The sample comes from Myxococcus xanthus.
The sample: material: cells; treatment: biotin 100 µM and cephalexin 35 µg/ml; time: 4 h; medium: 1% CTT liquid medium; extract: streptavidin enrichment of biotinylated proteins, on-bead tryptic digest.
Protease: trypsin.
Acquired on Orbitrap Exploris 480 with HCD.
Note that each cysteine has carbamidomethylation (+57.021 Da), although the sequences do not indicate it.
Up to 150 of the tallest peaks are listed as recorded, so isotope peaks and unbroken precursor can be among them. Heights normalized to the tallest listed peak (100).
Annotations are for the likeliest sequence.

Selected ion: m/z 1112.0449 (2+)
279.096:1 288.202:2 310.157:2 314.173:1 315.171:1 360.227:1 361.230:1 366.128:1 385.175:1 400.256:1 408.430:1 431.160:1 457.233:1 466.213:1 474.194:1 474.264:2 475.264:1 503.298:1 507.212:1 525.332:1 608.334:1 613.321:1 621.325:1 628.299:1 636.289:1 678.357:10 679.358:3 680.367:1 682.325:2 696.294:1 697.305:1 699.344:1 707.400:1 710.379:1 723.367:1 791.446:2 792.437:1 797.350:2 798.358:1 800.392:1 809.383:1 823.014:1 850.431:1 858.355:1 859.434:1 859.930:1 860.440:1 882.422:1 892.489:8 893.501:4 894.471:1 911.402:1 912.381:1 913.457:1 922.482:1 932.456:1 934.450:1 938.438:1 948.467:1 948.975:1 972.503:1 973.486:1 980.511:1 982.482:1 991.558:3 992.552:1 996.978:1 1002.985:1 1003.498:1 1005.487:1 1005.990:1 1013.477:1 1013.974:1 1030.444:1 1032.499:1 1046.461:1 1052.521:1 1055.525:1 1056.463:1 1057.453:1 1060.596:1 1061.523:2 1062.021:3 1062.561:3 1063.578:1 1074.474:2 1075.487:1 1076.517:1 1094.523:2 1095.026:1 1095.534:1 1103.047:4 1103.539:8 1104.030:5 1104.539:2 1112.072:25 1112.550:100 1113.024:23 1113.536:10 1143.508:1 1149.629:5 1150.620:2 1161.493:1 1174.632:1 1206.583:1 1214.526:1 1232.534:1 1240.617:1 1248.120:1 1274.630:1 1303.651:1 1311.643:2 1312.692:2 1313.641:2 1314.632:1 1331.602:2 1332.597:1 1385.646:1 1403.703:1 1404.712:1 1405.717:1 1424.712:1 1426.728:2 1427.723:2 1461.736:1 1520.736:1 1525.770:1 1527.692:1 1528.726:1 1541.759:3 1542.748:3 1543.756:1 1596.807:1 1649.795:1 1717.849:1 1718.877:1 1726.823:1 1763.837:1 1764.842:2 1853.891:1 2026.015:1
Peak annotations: 288.202 y2, 457.233 y4-NH3, 474.264 y4, 475.264 y4 13C, 621.325 y5, 678.357 y6, 679.358 y6 13C, 680.367 y6 13C2, 682.325 b4, 791.446 y7, 797.350 b5, 798.358 b5 13C, 892.489 y8, 911.402 b6, 948.467 y15 2+, 948.975 y15 2+ 13C, 991.558 y9, 1046.461 a7, 1052.521 y17-H2O 2+, 1056.463 b7-H2O, 1061.523 y17 2+, 1062.021 y17 2+ 13C, 1074.474 b7, 1103.047 parent-H2O 2+, 1103.539 parent-NH3 2+, 1149.629 y11, 1161.493 b8, 1214.526 b9-H2O, 1232.534 b9, 1312.692 y12, 1331.602 b10, 1332.597 b10 13C, 1426.728 y13, 1427.723 y13 13C, 1527.692 b12-H2O, 1528.726 b12-NH3, 1541.759 y14
Rank 1: TPEK[Biotin]DNYSAVTIGFGEIR (more likely than not)